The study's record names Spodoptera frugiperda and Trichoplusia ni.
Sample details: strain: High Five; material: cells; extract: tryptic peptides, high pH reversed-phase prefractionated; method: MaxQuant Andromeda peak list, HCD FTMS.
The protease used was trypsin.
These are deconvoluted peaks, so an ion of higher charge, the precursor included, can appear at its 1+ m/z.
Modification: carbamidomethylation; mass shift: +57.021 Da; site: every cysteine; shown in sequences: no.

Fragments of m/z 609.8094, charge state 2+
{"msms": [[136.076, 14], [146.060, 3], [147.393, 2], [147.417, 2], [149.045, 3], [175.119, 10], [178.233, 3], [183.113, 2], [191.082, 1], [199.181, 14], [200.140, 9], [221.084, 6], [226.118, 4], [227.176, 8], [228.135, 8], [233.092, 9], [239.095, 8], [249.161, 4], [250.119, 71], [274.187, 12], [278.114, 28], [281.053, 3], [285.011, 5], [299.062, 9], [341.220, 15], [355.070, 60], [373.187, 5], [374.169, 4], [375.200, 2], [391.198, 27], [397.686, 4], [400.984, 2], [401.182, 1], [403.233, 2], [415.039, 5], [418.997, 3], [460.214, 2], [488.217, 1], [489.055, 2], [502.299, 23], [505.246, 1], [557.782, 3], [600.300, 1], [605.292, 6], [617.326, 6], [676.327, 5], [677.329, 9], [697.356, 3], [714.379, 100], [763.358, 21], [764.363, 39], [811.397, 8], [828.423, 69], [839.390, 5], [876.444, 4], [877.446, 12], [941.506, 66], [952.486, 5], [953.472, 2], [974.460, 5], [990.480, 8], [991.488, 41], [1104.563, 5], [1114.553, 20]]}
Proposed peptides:
- NYLNPDVEVR: 0.99
Elemental formula: C53H83N15O18
Calculated monoisotopic mass: 1217.6041 Da
Share of listed intensity explained: 56%
Bonds covered: 9 of 9
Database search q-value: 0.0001
Observed mass: 1217.604 Da
Residues the ladder does not order: none
Assignments: 136.076 = imm Y | 175.119 = y1 | 200.140 = internal LN-CO | 228.135 = internal LN | 250.119 = a2 | 274.187 = y2 | 278.114 = b2 | 373.187 = b3-H2O | 374.169 = b3-NH3 | 391.198 = b3 | 403.233 = y3 | 488.217 = b4-NH3 | 502.299 = y4 | 505.246 = b4 | 600.300 = y5-NH3 | 617.326 = y5 | 697.356 = y6-NH3 | 714.379 = y6 | 811.397 = y7-NH3 | 828.423 = y7 | 941.506 = y8 | 1104.563 = y9